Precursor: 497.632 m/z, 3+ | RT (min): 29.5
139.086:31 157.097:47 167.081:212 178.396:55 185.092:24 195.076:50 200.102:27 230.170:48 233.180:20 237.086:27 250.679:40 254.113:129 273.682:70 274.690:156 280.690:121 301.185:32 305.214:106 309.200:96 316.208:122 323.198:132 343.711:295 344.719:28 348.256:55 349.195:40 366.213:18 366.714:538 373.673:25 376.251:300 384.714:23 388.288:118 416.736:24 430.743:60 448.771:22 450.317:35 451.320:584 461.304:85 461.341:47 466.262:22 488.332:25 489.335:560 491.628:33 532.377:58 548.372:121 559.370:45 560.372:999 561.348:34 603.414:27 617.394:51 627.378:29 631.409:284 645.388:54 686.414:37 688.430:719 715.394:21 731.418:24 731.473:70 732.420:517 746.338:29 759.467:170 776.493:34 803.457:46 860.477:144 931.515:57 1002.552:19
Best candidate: [+304.2071]-ALAAGADS[-18.0106]PK[+304.2071]
Confidence: 0.90
Chemical formula: C54[13C]14H113N13[15N]4O19; Calculated mass: 1489.8750 Da; Intensity explained: 76%; Source protein: TBC1 domain family member 10B (TBC1D10B, Q4KMP7); Location: 125-134; Taxon: Homo sapiens; Precursor neutral mass: 1489.874 Da; Order not shown by the fragments: none
Peak labels: 139.086 [internal S[-18.0106]P-CO], 167.081 [internal S[-18.0106]P], 200.102 [internal AAG], 274.690 [y2(2+)], 305.214 [whole tag], 309.200 [y3(2+)], 348.256 [a1], 366.714 [y4(2+)], 376.251 [b1], 430.743 [y6(2+)], 451.320 [y1], 461.341 [a2], 466.262 [y7(2+)], 489.335 [b2], 491.628 [parent-H2O(3+)], 532.377 [a3], 548.372 [y2], 560.372 [b3], 603.414 [a4], 617.394 [y3], 631.409 [b4], 688.430 [b5], 715.394 [y4-NH3], 731.473 [a6], 732.420 [y4], 759.467 [b6], 803.457 [y5], 860.477 [y6], 931.515 [y7], 1002.552 [y8]

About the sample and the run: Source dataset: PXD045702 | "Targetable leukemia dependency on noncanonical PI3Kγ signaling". Organism: Homo sapiens. Sample details: extract: phosphopeptide enrichment (Fe-NTA). Proteolysis was carried out with trypsin. Instrument used: Orbitrap Fusion Lumos. Fragmentation used: HCD.